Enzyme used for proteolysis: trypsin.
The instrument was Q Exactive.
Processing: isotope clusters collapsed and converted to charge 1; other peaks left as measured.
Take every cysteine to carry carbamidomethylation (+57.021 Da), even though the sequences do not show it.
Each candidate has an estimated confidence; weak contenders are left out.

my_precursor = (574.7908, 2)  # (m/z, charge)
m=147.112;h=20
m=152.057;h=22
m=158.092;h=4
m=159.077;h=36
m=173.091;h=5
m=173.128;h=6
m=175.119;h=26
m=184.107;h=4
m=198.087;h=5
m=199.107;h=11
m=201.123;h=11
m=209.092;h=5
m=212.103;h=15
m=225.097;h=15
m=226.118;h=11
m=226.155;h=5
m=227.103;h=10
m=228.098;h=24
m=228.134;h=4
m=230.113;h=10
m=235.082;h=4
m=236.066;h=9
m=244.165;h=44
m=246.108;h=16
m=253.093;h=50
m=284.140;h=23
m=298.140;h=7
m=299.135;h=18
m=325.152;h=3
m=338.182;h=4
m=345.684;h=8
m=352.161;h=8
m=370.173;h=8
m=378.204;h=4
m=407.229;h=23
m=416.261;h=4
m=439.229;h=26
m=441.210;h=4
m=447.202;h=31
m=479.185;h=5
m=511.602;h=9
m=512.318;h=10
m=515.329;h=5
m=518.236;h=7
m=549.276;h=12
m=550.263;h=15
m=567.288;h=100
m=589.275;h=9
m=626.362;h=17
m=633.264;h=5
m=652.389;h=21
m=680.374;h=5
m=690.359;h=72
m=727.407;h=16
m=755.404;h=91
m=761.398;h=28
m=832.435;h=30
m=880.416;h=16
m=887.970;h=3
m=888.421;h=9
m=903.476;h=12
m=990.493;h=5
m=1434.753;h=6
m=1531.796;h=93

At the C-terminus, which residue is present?
Lysine, K.

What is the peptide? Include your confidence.
TGSAAAPWYPK [99%]

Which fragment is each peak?
147.112 (y1), 159.077 (b2), 212.103 (int(SAA-H2O)), 226.155 (y2-H2O), 228.098 (b3-H2O), 230.113 (int(SAA)), 244.165 (y2), 246.108 (b3), 299.135 (b4-H2O), 345.684 (y5^2), 370.173 (b5-H2O), 407.229 (y3), 441.210 (b6-H2O), 447.202 (int(PWY)), 518.236 (int(APWY)), 690.359 (y5), 761.398 (y6), 832.435 (y7), 903.476 (y8), 990.493 (y9)

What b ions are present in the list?
b2 and b3.

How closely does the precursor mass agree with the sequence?
The computed m/z is 574.7904; the error is therefore +0.7 ppm.

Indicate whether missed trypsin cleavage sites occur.
It has none.

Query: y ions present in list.
y1, y2, y3, y5, y6, y7, y8 and y9.